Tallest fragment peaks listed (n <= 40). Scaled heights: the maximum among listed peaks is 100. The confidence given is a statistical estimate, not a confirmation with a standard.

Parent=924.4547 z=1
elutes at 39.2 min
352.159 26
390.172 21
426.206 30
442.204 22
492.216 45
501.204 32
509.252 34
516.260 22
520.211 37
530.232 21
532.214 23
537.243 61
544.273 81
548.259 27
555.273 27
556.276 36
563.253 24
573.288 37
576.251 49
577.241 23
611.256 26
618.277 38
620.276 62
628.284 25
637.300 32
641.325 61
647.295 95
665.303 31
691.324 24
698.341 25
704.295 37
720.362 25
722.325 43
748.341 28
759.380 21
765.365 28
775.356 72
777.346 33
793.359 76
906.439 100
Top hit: FGFGQGAGAL (99%)
Modified residues: none; Molecular formula: C43H61N11O12; Calculated mass: 923.4501 Da; Precursor error: -2.9 ppm; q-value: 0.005; Source protein: Cysteine and glycine-rich protein 1 (CSRP1, P21291); Neutral mass: 923.447 Da
Ions assigned:
ion	m/z
b3	352.159
GFGQ internal	390.172
a5	509.252
y6	516.260
b5-NH3	520.211
b5	537.243
y7-NH3	556.276
y7	573.288
b6-H2O	576.251
b6-NH3	577.241
a7	637.300
b7-H2O	647.295
b7	665.303
b8-H2O	704.295
y8	720.362
b8	722.325
a9	765.365
b9-H2O	775.356
b9	793.359
prec-H2O	906.439

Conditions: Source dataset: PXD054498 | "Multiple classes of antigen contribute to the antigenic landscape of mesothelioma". The sample was sourced from Homo sapiens. The sample: material: pleural effusion cells; clinical group: epithelioid malignant pleural mesothelioma; extract: HLA class I peptides (W6/32 immunoprecipitation). The peptides were measured without protease digestion. Source instrument: Bruker Daltonics timsTOF series.